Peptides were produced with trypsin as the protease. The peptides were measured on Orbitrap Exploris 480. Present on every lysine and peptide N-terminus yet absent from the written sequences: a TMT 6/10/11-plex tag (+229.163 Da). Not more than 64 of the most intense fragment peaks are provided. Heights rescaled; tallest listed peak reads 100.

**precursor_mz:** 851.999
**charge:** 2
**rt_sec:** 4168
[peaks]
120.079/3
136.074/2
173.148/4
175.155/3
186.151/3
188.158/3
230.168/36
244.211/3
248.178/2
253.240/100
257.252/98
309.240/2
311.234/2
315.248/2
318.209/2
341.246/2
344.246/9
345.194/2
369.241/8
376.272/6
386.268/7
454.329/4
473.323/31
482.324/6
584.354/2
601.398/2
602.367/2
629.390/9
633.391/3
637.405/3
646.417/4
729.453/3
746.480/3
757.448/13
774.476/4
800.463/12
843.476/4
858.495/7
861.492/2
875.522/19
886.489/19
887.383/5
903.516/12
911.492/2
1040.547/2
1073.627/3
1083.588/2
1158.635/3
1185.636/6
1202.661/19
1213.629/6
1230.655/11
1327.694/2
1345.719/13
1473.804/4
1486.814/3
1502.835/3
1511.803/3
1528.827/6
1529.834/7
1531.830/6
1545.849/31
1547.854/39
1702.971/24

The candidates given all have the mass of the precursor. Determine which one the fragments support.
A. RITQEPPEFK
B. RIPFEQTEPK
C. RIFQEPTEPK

RIFQEPTEPK, labeled C. Matched b and y ions per candidate: 3 for A, 6 for B and 9 for C.

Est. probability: 99%
Peak annotations:
120.079: imm. F
230.168: whole tag
376.272: y1
386.268: b1
473.323: y2
482.324: b2-NH3
584.354: y3-H2O
602.367: y3
629.390: b3-NH3
646.417: b3
746.480: a4
757.448: b4-NH3
774.476: b4
800.463: y5
843.476: p-NH3++
875.522: a5
886.489: b5-NH3
903.516: b5
911.492: y6-H2O
1202.661: a8
1213.629: b8-NH3
1230.655: b8
1702.971: p